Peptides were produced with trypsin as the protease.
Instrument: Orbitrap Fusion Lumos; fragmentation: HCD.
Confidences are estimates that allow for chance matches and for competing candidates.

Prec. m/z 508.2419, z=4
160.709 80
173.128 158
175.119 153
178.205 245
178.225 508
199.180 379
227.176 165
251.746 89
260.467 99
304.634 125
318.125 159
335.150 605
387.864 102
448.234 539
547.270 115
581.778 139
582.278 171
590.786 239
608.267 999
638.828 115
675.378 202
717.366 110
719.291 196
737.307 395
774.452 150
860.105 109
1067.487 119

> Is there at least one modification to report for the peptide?
Yes. Modification entry: a diglycine remnant of ubiquitin on K3, carbamidomethylation on C12 and carbamidomethylation on C14.

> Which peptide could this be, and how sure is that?
LLK[GG]NHDEESLEC[Carbamidomethyl]LC[Carbamidomethyl]R, 99%

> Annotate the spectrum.
y1 = 175.12 | y2 = 335.15 | y3 = 448.23 | y4 = 608.27 | y4(2+) = 304.63 | y5 = 737.31 | b2 = 227.18 | b8(2+) = 547.27 | b9(2+) = 590.79 | y2-17 = 318.13 | y5-18 = 719.29 | b9-18(2+) = 581.78 | a2 = 199.18 | b9-18(2+)+i = 582.28